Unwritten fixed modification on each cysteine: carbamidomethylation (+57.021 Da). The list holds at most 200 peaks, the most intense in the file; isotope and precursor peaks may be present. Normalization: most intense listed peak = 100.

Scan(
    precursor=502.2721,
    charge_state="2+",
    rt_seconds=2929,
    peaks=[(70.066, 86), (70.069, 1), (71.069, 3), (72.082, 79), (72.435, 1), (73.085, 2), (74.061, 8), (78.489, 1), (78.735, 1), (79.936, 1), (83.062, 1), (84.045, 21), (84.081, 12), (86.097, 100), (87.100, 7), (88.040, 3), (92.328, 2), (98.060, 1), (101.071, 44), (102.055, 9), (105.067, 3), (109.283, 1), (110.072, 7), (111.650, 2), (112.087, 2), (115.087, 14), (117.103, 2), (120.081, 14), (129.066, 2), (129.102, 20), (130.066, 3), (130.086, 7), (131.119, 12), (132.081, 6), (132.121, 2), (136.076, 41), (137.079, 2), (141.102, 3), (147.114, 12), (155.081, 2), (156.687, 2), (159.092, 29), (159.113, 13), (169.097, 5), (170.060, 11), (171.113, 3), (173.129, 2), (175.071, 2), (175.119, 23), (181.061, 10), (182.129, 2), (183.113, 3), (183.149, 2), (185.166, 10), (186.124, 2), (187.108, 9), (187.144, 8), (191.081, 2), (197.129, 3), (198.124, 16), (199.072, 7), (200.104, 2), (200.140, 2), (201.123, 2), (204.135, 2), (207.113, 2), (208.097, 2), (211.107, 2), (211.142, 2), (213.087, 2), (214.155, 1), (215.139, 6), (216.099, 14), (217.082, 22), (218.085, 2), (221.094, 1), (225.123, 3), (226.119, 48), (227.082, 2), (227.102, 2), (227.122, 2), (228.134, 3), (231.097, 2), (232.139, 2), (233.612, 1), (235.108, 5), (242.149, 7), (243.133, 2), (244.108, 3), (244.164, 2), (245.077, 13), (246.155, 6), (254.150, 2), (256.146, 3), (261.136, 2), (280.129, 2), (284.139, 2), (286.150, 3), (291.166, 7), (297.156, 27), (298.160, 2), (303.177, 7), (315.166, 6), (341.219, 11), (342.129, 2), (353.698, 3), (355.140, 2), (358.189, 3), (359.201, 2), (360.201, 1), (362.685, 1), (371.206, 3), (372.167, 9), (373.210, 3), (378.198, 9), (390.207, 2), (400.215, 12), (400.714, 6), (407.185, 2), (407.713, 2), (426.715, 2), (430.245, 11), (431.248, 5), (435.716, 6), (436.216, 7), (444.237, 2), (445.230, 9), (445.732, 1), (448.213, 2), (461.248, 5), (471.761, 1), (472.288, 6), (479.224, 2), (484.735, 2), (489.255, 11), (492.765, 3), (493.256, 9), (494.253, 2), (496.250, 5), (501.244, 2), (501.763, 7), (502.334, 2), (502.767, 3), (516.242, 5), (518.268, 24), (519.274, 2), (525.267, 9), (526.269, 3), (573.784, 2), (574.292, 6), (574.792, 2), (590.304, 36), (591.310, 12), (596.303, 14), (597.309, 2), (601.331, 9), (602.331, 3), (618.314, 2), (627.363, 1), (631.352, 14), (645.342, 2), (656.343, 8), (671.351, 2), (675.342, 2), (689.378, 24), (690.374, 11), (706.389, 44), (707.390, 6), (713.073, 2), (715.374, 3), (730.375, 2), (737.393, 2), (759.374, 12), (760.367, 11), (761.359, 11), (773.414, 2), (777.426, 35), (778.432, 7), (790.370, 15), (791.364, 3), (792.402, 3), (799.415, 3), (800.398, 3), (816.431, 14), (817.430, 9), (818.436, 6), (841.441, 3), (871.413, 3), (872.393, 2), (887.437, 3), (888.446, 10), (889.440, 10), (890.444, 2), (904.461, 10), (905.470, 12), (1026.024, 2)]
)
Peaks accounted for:
175.119 → y1 +R
303.177 → y2 +Q
489.255 → y3 +W
590.304 → y4 +T
689.378 → y5 +V
904.461 → y7 +SQ
187.108 → b2 +VS
315.166 → b3 +Q
286.150 → y2-NH3
799.415 → y6-H2O
800.398 → y6-NH3
400.215 → y6-H2O++
887.437 → y7-NH3
169.097 → b2-H2O
297.156 → b3-H2O
159.113 → a2
72.082 → immonium V
74.061 → immonium T
84.045 → immonium Q-NH3
101.071 → immonium Q
112.087 → immonium R-NH3
159.092 → immonium W
73.085 → immonium V iso1
298.160 → b3-H2O iso1
400.714 → y6-H2O++ iso1
591.310 → y4 iso1
Call: VSQVTWQR (99%)
PTMs: none
Elemental formula: C44H70N14O13
Calculated mass: 1002.5247 Da
Mass error: +4.9 ppm
From protein: Nectin-2 (Nectin2, P32507)
Position in protein: 64-71
Observed mass: 1002.530 Da
Stretches of unproven order: none

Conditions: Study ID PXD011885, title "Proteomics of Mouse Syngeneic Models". The sample comes from Mus musculus. The sample: strain: 4T1; tumor type: breast cancer; extract: membrane-enriched fraction. Proteolytic enzyme: trypsin. Instrument: Q Exactive (fragmentation by HCD).